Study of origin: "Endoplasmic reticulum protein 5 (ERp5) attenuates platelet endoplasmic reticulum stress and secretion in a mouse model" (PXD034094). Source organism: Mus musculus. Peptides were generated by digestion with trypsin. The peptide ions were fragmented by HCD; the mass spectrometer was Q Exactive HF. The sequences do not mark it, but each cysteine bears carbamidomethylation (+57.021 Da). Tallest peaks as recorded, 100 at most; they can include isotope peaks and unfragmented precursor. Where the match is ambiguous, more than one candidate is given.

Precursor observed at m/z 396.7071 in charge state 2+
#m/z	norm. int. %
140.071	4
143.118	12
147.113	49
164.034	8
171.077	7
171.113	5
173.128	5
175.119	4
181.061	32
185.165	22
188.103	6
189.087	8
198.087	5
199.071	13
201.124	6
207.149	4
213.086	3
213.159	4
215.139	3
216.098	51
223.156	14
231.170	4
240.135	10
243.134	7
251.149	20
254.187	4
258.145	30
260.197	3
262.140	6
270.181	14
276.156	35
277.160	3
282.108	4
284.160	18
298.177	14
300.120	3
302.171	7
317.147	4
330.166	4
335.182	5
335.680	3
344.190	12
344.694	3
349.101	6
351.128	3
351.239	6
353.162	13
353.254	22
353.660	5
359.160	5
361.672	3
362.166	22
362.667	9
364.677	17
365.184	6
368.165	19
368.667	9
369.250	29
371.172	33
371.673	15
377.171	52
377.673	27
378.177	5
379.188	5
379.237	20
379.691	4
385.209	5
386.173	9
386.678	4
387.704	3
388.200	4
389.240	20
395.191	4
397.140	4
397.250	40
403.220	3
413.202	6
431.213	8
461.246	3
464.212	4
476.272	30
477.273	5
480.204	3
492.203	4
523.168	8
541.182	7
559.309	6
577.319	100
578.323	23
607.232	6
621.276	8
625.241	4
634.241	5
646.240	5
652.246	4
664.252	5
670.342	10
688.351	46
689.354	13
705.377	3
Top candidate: SQTSLEK
Probability correct: 0.99
Formula: C32H57N9O14
Calculated mass: 791.4025 Da
Cleavages seen: 6 of 6
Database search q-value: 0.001
Protein match: Multimerin-1 (Mmrn1, G3UVV6)
Observed mass: 791.400 Da
Residues whose order the peaks leave open: none
Fragment assignments: y1 (147.113); a2 (188.103); b2-H2O (198.087); b2-NH3 (199.071); b2 (216.098); y2-H2O (258.145); y2 (276.156); y2 isotope (277.160); internal-TSL-H2O (284.160); b3-NH3 (300.120); internal-TSL (302.171); b3 (317.147); internal-SLE (330.166); y6-H2O++ (344.190); y6-H2O++ isotope (344.694); precursor-H2O++ (387.704); precursor-NH3++ (388.200); y3 (389.240); internal-TSLE (431.213); y4 (476.272); y4 isotope (477.273); y5-H2O (559.309); y5 (577.319); y5 isotope (578.323); y6-NH3 (688.351); y6-NH3 isotope (689.354); y6 (705.377)